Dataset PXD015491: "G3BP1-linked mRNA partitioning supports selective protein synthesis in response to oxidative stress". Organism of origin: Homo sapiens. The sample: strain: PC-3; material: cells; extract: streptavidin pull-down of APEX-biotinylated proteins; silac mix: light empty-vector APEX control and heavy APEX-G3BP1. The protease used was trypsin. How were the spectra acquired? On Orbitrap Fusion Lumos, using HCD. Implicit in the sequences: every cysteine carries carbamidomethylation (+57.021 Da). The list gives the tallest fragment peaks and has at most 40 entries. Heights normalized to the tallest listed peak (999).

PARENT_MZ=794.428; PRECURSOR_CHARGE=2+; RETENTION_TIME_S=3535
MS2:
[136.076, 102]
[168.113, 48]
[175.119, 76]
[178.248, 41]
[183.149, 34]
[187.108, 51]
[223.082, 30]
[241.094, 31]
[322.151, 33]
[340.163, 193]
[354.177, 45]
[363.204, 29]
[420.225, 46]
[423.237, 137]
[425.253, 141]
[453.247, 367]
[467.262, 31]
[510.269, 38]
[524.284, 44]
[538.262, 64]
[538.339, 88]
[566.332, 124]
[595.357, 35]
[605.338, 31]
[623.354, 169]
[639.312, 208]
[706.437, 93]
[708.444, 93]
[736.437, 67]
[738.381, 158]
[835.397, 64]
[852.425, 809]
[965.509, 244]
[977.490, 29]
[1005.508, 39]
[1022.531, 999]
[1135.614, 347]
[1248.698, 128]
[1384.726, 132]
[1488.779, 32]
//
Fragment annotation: 175.119: y1 +R; 423.237: y3 +FT; 538.262: y4 +D; 639.312: y5 +T; 738.381: y6 +V; 852.425: y7 +N; 965.509: y8 +I; 1022.531: y9 +G; 1135.614: y10 +L; 1248.698: y11 +L; 1488.779: y13 +SH[+15.9949]; 187.108: b2 +VS; 340.163: b3 +H[+15.9949]; 453.247: b4 +L; 566.332: b5 +L; 623.354: b6 +G; 736.437: b7 +I; 835.397: y7-NH3; 1005.508: y9-NH3; 1384.726: y12-NH3; 322.151: b3-H2O; 605.338: b6-H2O; 425.253: a4; 538.339: a5; 595.357: a6; 708.444: a7; 223.082: internal SH[+15.9949]-H2O; 241.094: internal SH[+15.9949]; 354.177: internal SH[+15.9949]L; 467.262: internal SH[+15.9949]LL
Plausible peptides:
- VSH[+15.9949]LLGINVTDFTR	fairly high, 90%
Theoretical neutral mass: 1586.8417 Da | Share of listed intensity explained: 91% | Bonds covered: 12 of 13 | Protein match: Myosin-9 (MYH9, P35579) | Residues: 374-387 | Taxon: Homo sapiens | Measured neutral mass: 1586.841 Da